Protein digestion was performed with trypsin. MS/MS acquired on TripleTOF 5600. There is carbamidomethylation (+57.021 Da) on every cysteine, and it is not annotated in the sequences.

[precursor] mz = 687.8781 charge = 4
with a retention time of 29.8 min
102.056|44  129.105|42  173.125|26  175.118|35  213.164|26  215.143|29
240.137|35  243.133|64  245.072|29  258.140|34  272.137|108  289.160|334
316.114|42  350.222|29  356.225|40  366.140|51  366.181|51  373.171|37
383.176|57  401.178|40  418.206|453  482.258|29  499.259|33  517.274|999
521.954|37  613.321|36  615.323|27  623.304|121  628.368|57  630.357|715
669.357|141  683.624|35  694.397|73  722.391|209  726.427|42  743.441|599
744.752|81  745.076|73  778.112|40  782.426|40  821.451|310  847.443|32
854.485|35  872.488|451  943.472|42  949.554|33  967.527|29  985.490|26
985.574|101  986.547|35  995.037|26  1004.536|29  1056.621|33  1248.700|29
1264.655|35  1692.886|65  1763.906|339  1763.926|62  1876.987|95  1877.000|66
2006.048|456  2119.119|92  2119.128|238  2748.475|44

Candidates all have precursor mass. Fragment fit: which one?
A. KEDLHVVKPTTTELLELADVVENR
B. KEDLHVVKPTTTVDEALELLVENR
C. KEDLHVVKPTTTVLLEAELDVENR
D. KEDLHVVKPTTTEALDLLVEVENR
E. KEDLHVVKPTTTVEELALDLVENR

B, that is, KEDLHVVKPTTTVDEALELLVENR. Match counts for b and y ions: 13 for A, 25 for B, 12 for C, 12 for D and 14 for E.

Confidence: firm
Fragment ions: 102.06 is imm(E), 175.12 is y1, 240.14 is b2-H2O, 243.13 is internal-LE, 258.14 is b2, 272.14 is y2-NH3, 289.16 is y2, 316.11 is internal-DEA, 350.22 is internal-LHV, 366.18 is internal-DLH, 373.17 is b3, 401.18 is y3-NH3, 418.21 is y3, 499.26 is y4-H2O, 517.27 is y4, 521.95 is b14+++, 613.32 is y5-NH3, 623.30 is b5, 630.36 is y5, 669.36 is b18+++, 683.62 is precursor-NH3++++, 722.39 is b6, 726.43 is y6-NH3, 743.44 is y6, 744.75 is b20+++, 782.43 is b14++, 821.45 is b7, 854.49 is y7-H2O, 872.49 is y7, 949.55 is b8, 985.57 is y8, 1056.62 is y9, 1248.70 is b11, 1692.89 is b15, 1763.93 is b16, 1877.00 is b17, 2006.05 is b18, 2119.13 is b19, 2748.48 is precursor